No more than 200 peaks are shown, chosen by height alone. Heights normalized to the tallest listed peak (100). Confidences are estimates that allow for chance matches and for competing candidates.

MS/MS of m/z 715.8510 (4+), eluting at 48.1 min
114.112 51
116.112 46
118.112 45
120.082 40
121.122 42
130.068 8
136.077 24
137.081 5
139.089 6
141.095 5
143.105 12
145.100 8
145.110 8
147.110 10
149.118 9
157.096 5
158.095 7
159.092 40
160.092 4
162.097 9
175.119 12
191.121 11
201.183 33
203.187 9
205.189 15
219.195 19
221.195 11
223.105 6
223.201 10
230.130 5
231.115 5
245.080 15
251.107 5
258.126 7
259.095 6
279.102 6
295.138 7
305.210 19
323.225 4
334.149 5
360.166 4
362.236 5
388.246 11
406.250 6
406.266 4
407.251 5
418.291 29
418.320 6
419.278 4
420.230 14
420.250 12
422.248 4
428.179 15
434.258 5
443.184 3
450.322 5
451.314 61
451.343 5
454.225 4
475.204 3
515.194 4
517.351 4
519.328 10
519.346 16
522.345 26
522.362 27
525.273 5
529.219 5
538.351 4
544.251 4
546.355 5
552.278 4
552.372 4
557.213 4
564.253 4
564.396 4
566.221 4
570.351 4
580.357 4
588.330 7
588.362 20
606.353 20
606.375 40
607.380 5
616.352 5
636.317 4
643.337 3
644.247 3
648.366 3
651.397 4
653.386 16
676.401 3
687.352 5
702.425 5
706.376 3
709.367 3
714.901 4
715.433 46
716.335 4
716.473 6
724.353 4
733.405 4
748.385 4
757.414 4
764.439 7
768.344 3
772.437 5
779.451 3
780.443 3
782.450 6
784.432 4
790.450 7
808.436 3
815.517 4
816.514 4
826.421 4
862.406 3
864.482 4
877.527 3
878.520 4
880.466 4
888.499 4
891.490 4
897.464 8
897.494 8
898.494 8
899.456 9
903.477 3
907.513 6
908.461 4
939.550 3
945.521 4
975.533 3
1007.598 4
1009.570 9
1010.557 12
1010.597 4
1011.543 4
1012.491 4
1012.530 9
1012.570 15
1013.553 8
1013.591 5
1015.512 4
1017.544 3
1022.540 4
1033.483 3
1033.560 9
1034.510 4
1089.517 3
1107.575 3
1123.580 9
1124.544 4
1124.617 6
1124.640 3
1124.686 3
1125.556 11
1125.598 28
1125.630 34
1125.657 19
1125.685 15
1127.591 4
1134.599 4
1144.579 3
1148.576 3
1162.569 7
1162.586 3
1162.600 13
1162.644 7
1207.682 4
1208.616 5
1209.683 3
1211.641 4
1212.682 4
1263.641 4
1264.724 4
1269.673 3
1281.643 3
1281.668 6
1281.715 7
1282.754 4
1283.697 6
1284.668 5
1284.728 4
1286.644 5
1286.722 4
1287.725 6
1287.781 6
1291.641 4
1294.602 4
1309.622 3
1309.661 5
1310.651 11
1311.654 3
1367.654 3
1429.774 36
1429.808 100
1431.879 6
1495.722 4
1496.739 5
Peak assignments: 451.314 = y1 +K[iTRAQ8plex], 522.362 = y2 +A, 653.386 = y3 +M, 782.450 = y4 +E, 897.464 = y5 +D, 406.266 = b1 +[iTRAQ8plex]-T, 519.346 = b2 +L, 606.375 = b3 +S, 790.450 = b5 +PS, 1033.560 = b7 +QD, 1162.600 = b8 +E, 1309.661 = b9 +F, 1495.722 = b10 +W, 764.439 = y4-H2O, 588.362 = b3-H2O, 772.437 = b5-H2O, 1144.579 = b8-H2O, 1291.641 = b9-H2O, 1134.599 = a8, 1281.668 = a9, 428.179 = PSQD internal, 136.077 = immonium Y, 159.092 = immonium W, 114.112 = tag reporter, 116.112 = tag reporter, 118.112 = tag reporter, 121.122 = tag reporter, 137.081 = immonium Y 13C, 607.380 = b3 13C
Peptide call: [iTRAQ8plex]-TLSPSQDEFWAFSYDEMAK[iTRAQ8plex] (very high, 99%)
PTMs: an iTRAQ 8-plex tag on the N-terminus and an iTRAQ 8-plex tag on K19 | Chemical formula: C116[13C]14H190N28[15N]2O40S | Calculated mass: 2859.3887 Da | Explained intensity: 29% | Source protein: Lipase A, lysosomal acid type (LIPA, A0ABI7WC50) | Neutral mass: 2859.375 Da

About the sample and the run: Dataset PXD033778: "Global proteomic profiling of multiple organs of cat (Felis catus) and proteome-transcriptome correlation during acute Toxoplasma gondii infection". Source organism: Felis catus. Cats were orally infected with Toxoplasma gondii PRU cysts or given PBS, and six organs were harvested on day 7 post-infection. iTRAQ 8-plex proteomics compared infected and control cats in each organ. The sample: time: 7 days post-infection. The enzyme used for digestion was trypsin. The measurements were made on TripleTOF 5600.